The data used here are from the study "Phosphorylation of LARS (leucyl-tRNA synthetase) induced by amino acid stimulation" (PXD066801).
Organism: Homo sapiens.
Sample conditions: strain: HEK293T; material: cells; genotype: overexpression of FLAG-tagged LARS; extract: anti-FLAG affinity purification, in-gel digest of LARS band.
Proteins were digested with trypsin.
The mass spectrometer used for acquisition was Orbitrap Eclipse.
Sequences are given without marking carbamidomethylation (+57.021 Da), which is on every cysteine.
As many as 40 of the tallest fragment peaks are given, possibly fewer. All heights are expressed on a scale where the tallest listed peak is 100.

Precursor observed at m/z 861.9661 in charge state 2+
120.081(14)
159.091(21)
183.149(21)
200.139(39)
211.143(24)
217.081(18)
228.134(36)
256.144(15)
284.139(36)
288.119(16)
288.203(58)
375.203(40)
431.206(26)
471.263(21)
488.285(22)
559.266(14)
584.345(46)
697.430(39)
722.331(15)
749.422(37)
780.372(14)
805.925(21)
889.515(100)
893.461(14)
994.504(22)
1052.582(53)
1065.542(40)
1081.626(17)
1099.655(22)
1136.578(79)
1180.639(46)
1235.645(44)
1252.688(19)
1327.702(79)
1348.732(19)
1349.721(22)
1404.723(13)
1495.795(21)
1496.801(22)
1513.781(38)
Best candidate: NIFLVAATLRPETMF
Estimated probability: 99%
Modified residues: none
Molecular formula: C80H127N19O21S
Monoisotopic mass: 1721.9175 Da
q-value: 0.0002
From protein: Leucine--tRNA ligase, cytoplasmic (LARS1, Q9P2J5)
Position in protein: 286-300
Taxon: Homo sapiens
Neutral mass: 1721.918 Da
Specificity: one end was not made by the enzyme
Residues the ladder does not order: N1-I2, P11-F15
Fragment matches: 120.081 = F immonium, 200.139 = a2, 228.134 = b2, 375.203 = b3, 471.263 = b4-17, 488.285 = b4, 780.372 = y6, 893.461 = y7, 994.504 = y8, 1065.542 = y9, 1099.655 = b10, 1136.578 = y10, 1235.645 = y11, 1348.732 = y12, 1495.795 = y13, 1496.801 = y13 13C